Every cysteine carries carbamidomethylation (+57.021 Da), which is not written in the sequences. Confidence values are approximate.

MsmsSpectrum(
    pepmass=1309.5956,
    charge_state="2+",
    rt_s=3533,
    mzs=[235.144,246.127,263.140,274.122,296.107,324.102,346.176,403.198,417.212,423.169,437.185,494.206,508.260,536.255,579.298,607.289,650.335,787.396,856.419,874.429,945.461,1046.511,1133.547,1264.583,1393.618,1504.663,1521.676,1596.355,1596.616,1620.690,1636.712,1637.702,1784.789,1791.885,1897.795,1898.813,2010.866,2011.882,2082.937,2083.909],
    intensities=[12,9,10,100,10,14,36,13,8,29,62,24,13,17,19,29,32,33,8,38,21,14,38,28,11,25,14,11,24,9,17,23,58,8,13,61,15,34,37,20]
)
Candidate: LCYVALDFDQEMSTASHSSSLEK, secure
PTMs: only the fixed ones
Elemental formula: C111H172N28O41S2
Calculated mass: 2617.1676 Da
Precursor mass error: +3.4 ppm
Matched intensity: 79%
Bond coverage: 15 of 22
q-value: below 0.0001
Observed mass: 2617.177 Da
Ion assignments: b_2 at 274.12; b_3 at 437.19; y_17 at 1898.81; y_8 at 874.43; y_11 at 1133.55; y_19 at 2082.94; y_18 at 2011.88; y_7 at 787.40; y_6 at 650.34; internal-CYV at 423.17; b_5 at 607.29; y_12 at 1264.58; y_14-NH3 at 1504.66; internal-CYVA at 494.21; y_15 isotope at 1637.70; y_9 at 945.46; a_5 at 579.30; y_15 at 1636.71; b_4 at 536.26; y_14 at 1521.68; internal-CY at 324.10; y_10 at 1046.51; a_4 at 508.26; internal-YV-CO at 235.14; y_13 at 1393.62; internal-YV at 263.14; internal-CY-CO at 296.11; a_2 at 246.13; y_8-H2O at 856.42

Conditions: Derived from Schistosoma mansoni. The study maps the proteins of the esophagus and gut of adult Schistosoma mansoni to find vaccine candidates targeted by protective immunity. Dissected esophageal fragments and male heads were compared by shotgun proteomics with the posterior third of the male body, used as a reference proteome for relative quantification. Enzyme used for proteolysis: trypsin.